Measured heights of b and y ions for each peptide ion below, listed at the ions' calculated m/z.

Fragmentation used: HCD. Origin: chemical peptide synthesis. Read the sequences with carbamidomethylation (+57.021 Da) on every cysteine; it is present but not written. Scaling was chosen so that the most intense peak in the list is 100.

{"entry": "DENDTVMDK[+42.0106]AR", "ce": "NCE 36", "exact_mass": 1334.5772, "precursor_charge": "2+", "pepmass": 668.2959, "mz_array": [175.119,245.077,246.156,359.120,416.262,474.147,531.289,575.194,662.329,761.397,862.445,977.472,1091.515], "intensity_array": [21,29,8,6,45,2,30,3,100,53,39,19,13], "label": ["y1","b2","y2","b3","y3","b4","y4","b5","y5","y6","y7","y8","y9"]}

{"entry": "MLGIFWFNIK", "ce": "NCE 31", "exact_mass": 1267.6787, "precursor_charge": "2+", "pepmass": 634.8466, "mz_array": [147.113,245.132,260.197,302.153,374.240,415.237,427.732,484.274,521.308,707.388,854.456,967.540,1024.562,1137.646], "intensity_array": [5,47,4,59,17,4,3,1,26,34,88,11,100,14], "label": ["y1","b2","y2","b3","y3","b4","y6²⁺","y7²⁺","y4","y5","y6","y7","y8","y9"]}

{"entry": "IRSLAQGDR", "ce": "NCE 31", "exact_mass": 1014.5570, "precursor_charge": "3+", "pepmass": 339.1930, "mz_array": [174.087,175.119,179.116,270.192,271.176,290.146,330.177,347.167,357.224,451.744,470.309,475.226,541.346], "intensity_array": [2,89,3,16,3,12,1,100,52,6,87,48,48], "label": ["y3²⁺","y1","b3²⁺","b2","b5²⁺","y2","y6²⁺","y3","b3","y8²⁺","b4","y4","b5"]}

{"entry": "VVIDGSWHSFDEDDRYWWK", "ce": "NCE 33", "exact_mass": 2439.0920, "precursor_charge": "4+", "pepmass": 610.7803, "mz_array": [147.113,199.144,333.192,419.722,477.235,519.271,534.749,561.911,599.270,652.948,656.783,671.955,710.298,730.318,747.992,773.833,781.015,838.436,842.363,935.403,953.463,978.919,1007.429,1064.943,1121.485,1197.532,1312.559,1459.628,1546.660], "intensity_array": [53,83,31,14,68,13,7,13,33,6,7,68,73,13,71,71,9,12,88,28,13,14,60,100,8,14,7,9,19], "label": ["y1","b2","y2","y5²⁺","y6²⁺","y3","y7²⁺","y12³⁺","y8²⁺","y14³⁺","y9²⁺","y15³⁺","y16³⁺","y10²⁺","y17³⁺","y11²⁺","y18³⁺","y5","y12²⁺","y13²⁺","y6","y14²⁺","y15²⁺","y16²⁺","y17²⁺","y8","y9","y10","y11"]}

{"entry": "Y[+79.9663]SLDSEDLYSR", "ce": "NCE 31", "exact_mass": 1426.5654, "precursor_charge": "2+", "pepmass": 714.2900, "mz_array": [175.119,262.151,331.069,425.214,444.153,538.298,549.259,559.180,653.325,782.368,869.400,984.427,1097.511,1184.543], "intensity_array": [8,21,26,25,4,24,2,6,31,23,72,100,30,8], "label": ["y1","y2","b2","y3","b3","y4","y9²⁺","b4","y5","y6","y7","y8","y9","y10"]}

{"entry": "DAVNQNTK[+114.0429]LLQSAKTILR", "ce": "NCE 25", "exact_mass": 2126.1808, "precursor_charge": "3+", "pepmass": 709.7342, "mz_array": [175.119,187.071,286.140,288.203,394.753,400.183,458.782,493.239,502.335,515.324,528.241,549.781,571.866,630.430,692.935,701.467,743.332,743.459,749.386,788.499,800.481,813.434,864.510,916.557,921.531,971.066,985.470,1029.641,1098.554,1142.726], "intensity_array": [4,34,25,1,6,7,7,2,7,9,6,1,9,8,10,4,2,18,1,12,47,2,38,11,100,12,2,5,3,2], "label": ["y1","b2","b3","y2","y7²⁺","b4","y8²⁺","b8²⁺","y4","y9²⁺","b5","b9²⁺","y10²⁺","y5","y11²⁺","y6","b7","y12²⁺","b13²⁺","y7","y13²⁺","b14²⁺","y14²⁺","y8","y15²⁺","y16²⁺","b8","y9","b9","y10"]}